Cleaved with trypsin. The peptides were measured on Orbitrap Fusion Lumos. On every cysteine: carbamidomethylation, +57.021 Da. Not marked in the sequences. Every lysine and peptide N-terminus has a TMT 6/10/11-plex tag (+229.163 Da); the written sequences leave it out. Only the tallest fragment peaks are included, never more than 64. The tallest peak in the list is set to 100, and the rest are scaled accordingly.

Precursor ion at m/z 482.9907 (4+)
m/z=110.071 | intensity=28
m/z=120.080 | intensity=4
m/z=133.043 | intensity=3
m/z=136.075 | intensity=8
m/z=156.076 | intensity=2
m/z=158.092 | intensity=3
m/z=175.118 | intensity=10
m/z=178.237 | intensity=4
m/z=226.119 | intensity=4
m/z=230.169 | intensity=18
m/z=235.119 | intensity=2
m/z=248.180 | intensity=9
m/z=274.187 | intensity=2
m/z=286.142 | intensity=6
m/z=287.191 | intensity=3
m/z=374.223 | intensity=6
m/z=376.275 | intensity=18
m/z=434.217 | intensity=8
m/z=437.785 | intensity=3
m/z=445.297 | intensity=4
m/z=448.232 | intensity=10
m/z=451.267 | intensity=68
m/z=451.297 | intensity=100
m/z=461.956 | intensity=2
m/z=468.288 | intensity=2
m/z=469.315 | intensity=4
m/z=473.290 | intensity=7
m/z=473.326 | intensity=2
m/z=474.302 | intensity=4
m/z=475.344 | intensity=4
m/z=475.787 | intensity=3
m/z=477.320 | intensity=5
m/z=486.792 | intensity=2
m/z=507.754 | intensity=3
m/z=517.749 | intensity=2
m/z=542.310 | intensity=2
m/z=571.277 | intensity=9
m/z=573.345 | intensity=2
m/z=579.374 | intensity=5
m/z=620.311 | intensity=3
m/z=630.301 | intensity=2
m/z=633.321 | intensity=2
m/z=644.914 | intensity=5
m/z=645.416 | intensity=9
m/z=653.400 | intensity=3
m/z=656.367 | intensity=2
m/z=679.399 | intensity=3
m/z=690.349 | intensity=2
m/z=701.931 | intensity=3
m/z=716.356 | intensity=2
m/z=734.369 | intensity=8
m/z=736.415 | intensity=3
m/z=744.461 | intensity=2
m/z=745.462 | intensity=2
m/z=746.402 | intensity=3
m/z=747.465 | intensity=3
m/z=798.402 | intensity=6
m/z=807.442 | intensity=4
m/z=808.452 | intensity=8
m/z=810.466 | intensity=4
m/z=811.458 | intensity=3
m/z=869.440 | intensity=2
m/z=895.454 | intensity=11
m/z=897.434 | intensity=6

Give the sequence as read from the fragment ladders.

The neutral mass of the precursor (m/z 482.9907, 4+) is 1927.934 Da.

Beginning at water plus a proton (19.018), read the y ions from the C-terminus:
y1 175.118: +156.100 = R
y2 274.187: +99.069 = V
y3 434.217: +160.030 = C(+57.02)
y4 571.277: +137.060 = H
y? 798.402: +227.125 = maybe A + R, or L/I + N, or Q + V; order not shown
y? 895.454: +97.052 = P
Step from the last y ion to MH+: 1033.49 = a gap that this step does not resolve

b ions, from the N-terminus, starting at a proton (1.007):
b1 287.191: +286.184 = G with the terminal +229.16
b2 374.223: +87.032 = S
b3 473.290: +99.067 = V
b4 633.321: +160.031 = C(+57.02)
b5 734.369: +101.048 = T
b6 897.434: +163.065 = Y

The complement of y 895.454 lies 137.06 from b 897.434: H

Partial sequence: GSVCTYHP(227.125 Da)HCVR.

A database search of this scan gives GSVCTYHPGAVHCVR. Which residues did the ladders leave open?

227.125: GAV, 227.127 by calculation
The whole peptide comes to 1927.935 Da, against 1927.934 measured.

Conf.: 99%
Fragment ions:
  110.071 imm(H)
  133.043 imm(C(cam))
  136.075 imm(Y)
  158.092 y1-NH3
  175.118 y1
  226.119 PGA internal
  230.169 tag ion
  274.187 y2
  286.142 y4++
  287.191 b1
  374.223 b2
  434.217 y3
  445.297 a3
  448.232 y8++
  473.290 b3
  517.749 b7++
  571.277 y4
  630.301 b10++
  633.321 b4
  716.356 b5-H2O
  734.369 b5
  798.402 y7
  869.440 a6
  895.454 y8
  897.434 b6